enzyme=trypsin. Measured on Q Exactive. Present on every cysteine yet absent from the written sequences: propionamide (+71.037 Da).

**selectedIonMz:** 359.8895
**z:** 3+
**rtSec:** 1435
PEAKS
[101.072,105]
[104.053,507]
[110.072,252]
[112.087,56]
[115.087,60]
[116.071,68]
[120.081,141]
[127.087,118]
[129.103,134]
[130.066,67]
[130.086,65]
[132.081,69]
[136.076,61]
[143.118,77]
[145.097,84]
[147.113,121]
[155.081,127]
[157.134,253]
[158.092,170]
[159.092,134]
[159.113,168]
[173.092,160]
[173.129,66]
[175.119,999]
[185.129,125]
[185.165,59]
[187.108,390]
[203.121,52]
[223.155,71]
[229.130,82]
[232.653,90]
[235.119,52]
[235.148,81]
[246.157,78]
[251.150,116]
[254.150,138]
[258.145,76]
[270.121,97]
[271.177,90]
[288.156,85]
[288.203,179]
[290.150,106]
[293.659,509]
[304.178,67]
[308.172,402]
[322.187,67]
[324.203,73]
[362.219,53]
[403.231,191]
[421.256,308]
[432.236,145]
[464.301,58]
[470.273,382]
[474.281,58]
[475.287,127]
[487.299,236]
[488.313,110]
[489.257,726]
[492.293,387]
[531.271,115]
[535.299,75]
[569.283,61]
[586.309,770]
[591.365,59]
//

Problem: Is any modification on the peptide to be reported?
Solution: Nope.

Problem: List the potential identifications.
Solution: {"AVHLAVQAIR": 0.99}

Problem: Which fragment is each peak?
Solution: 101.072 = imm Q, 110.072 = imm H, 112.087 = imm R-17, 143.118 = a(2), 158.092 = y(1)-17, 175.119 = y(1), 271.177 = y(2)-17, 288.203 = y(2), 308.172 = b(3), 322.187 = internal-HLA, 421.256 = b(4), 464.301 = a(5), 470.273 = y(4)-17, 474.281 = b(5)-18, 487.299 = y(4), 492.293 = b(5), 591.365 = b(6)

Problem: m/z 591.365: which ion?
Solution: The peak at m/z 591.365 belongs to b(6), i.e. the first 6 residues (AVHLAV), charge 1+.

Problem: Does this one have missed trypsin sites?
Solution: Missed cleavages: none.

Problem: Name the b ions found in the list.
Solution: b3, b4, b5 and b6.

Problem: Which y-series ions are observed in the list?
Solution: y1, y2 and y4.